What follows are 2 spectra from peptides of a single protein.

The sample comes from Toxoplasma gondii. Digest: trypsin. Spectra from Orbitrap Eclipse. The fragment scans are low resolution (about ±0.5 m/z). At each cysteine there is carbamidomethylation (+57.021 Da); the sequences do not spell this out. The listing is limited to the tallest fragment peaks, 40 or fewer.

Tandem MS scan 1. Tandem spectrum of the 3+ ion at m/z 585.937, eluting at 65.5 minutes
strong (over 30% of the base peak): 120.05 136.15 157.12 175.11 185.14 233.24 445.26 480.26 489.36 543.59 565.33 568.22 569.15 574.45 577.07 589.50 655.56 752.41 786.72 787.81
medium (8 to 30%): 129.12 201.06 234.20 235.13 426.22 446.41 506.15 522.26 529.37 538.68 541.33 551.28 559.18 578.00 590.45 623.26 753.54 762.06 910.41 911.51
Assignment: AIDFYADAHEEFTAR
Reliability: 99%
Annotated peaks:
175.11 → y1
623.26 → y5
752.41 → y6
445.26 → y7++
538.68 → y9++
655.56 → y11++
786.72 → y13++
185.14 → b2
529.37 → y9-H2O++
157.12 → a2 or y1-H2O
120.05 → imm F
136.15 → imm Y

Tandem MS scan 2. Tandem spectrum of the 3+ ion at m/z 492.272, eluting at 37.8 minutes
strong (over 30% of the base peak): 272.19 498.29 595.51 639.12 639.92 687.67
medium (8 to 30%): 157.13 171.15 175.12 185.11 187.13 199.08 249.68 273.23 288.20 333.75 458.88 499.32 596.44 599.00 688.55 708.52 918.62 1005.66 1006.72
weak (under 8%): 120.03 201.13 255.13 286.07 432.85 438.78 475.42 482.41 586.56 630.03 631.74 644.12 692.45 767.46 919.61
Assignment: TPSPERVPIPEPR
Reliability: 99%
Annotated peaks:
175.12 → y1
272.19 → y2
201.13 → y3++
498.29 → y4
249.68 → y4++
708.52 → y6
482.41 → y8++
595.51 → y10++
639.12 → y11++
687.67 → y12++
458.88 → y12+++
199.08 → b2
286.07 → b3
767.46 → b7
432.85 → b8++
157.13 → y1-H2O
255.13 → y2-NH3
586.56 → y10-H2O++
630.03 → y11-H2O++
171.15 → a2
499.32 → y4 isotope

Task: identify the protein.
Uncharacterized protein (TGME49_246940, A0A125YH80).

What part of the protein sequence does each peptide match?
TPSPERVPIPEPR (218-230), AIDFYADAHEEFTAR (351-365).

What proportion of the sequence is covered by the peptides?
Sequence coverage: 28/393 residues, 7%.